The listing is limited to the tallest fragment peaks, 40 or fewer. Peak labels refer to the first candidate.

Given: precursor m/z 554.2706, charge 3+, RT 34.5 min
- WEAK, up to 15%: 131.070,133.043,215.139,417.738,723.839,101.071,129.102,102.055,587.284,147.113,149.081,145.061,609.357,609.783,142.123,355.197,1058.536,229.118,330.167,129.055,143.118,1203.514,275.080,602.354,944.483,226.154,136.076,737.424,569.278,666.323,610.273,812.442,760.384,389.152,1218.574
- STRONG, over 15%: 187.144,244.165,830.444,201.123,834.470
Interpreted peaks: 147.113 (y1); 244.165 (y2); 602.354 (y5); 830.444 (y7); 944.483 (y8); 1058.536 (y9); 1218.574 (y10); 609.783 (y10 2+); 666.323 (y11 2+); 723.839 (y12 2+); 215.139 (b2); 330.167 (b3); 129.102 (y1-H2O); 226.154 (y2-H2O); 355.197 (y3-H2O); 812.442 (y7-H2O); 187.144 (a2); 201.123 (internal ID-CO); 229.118 (internal ID); 275.080 (internal C[Carbamidomethyl]N); 587.284 (internal PMTKE); 102.055 (imm. E); 133.043 (imm. C(cam))
Top hit: TIDLC[Carbamidomethyl]NNPMTKEPK, firm
Chemical formula: C69H117N19O24S2
Calculated mass: 1659.7960 Da
Error: -3.6 ppm
Share of listed intensity explained: 72%
Precursor neutral mass: 1659.790 Da

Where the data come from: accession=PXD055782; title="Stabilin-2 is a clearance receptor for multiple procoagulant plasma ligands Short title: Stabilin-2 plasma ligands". The specimen is from Homo sapiens. Proteins were digested with trypsin. How were the spectra acquired? On Q Exactive, using HCD.